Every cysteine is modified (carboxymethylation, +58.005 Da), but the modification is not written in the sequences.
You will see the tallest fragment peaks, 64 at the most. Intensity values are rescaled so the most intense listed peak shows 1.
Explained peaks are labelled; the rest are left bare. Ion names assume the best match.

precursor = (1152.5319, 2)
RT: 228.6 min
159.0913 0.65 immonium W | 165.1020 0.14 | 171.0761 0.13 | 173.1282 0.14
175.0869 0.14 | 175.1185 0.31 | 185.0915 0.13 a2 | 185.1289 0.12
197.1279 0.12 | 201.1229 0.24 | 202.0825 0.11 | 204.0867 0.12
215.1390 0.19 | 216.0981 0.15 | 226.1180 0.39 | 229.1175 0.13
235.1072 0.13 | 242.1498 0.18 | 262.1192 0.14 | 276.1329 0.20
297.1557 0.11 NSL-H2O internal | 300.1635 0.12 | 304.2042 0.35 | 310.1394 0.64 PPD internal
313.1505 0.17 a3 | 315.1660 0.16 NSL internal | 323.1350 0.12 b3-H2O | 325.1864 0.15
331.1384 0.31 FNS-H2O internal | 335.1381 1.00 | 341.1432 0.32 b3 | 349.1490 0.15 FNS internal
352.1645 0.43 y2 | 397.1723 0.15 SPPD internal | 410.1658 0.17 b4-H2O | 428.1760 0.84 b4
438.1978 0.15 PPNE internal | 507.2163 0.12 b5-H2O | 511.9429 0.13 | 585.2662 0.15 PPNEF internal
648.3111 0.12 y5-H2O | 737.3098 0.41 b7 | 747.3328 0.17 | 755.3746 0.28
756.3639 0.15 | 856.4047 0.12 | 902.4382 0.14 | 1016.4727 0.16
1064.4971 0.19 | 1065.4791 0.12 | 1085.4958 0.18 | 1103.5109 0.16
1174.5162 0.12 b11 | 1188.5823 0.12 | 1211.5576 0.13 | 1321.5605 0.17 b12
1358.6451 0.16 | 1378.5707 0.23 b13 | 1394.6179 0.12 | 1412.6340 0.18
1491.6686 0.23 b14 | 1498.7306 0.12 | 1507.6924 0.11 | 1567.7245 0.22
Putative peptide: DPQSPPDPPNEFGIFNSLWF
Est. probability: 90%
PTMs: none; Formula: C109H146N24O32; Calculated mass: 2303.0535 Da; Backbone bonds with an ion: 8 of 19; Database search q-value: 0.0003; Observed mass: 2303.049 Da; Residues the ladder does not order: D1-Q3, P5-D7, P8-E11, F15-L18, W19-F20

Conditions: Organisms in this study: Callithrix jacchus and Mus musculus. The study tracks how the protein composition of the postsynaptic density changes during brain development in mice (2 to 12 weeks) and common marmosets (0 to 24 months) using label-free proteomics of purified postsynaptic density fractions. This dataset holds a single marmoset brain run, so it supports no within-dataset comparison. Conditions of this sample: health: normal; time: adult; extract: postsynaptic density fraction. Digested with trypsin. Spectra were recorded on Q Exactive HF-X using HCD fragmentation.